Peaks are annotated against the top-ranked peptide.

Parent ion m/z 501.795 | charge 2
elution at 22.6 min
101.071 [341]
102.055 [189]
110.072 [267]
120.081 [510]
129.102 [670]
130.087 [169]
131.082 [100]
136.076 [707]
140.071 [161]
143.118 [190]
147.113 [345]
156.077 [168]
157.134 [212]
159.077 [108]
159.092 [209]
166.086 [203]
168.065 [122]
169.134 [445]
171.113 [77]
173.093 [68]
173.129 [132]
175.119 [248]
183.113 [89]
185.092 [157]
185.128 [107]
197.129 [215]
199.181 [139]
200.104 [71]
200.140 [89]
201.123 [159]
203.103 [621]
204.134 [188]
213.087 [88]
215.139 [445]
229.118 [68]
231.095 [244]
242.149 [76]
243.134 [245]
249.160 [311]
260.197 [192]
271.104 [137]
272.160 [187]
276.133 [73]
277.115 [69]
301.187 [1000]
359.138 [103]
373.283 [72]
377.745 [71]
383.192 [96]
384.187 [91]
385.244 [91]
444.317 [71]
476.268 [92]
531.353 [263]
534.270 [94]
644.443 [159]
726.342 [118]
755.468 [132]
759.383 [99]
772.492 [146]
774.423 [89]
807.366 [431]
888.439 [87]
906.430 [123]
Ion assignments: Imm-Q 101.07; Imm-E 102.06; y1-H2O 129.10; y1-NH3 130.09; y1 147.11; a2 203.10; b2-H2O 213.09; b2 231.10; y2 260.20; y3 373.28; y7-H2O(2+) 377.75; y4 444.32; y5 531.35; y6 644.44; y7-NH3 755.47; y7 772.49
Peptide call: TEQISALLK 99%
Calculated mass: 1001.5757 Da
Taxon: Saccharomyces cerevisiae
Residues whose order the peaks leave open: T1-E2

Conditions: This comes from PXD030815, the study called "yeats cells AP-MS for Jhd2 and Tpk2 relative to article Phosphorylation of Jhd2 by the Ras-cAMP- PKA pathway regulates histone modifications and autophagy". Sample: Saccharomyces cerevisiae. Sample details: material: affinity-purified protein complexes from cell lysate; medium: YPD rich medium; time: grown to OD600 1.0; extract: anti-FLAG or IgG bead affinity purification, on-bead trypsin digest. Digestion: trypsin. Fragmentation was carried out by HCD, with Q Exactive HF as the instrument.